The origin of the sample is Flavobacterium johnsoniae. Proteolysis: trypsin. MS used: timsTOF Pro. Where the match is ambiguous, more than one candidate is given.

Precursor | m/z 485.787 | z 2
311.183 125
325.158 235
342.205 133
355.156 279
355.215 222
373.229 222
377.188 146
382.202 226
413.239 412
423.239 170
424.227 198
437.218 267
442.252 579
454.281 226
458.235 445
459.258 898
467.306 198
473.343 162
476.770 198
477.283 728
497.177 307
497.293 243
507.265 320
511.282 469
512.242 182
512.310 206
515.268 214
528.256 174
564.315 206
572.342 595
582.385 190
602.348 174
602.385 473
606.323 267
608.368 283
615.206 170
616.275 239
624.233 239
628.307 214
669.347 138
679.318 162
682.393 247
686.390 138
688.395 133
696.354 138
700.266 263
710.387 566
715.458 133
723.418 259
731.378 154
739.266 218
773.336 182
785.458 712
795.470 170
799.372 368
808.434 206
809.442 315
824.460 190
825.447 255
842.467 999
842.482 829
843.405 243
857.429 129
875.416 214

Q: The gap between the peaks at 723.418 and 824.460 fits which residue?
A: With a residue mass of 101.048, threonine (T) matches the gap of 101.042.

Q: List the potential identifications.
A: KGVNLPNTK (0.99)

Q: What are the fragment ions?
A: 842.467 [y8], 459.258 [y4], 477.283 [precursor-NH3(2+)], 785.458 [y7], 572.342 [y5], 723.418 [b7], 825.447 [y8-NH3], 382.202 [b4-NH3], 512.310 [b5], 824.460 [b8], 669.347 [y6-NH3], 686.390 [y6]

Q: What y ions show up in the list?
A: y4, y5, y6, y7 and y8.

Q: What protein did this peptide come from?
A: Pyruvate kinase (BKM63_06705, A0A1J7BV36), residues 158 to 166; number of other genes with the same peptide: 1.

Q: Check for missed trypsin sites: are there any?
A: Total missed: 1 (after K1).

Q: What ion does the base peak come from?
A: Assignment for m/z 842.467: y8, i.e. the last 8 residues (GVNLPNTK), charge 1+.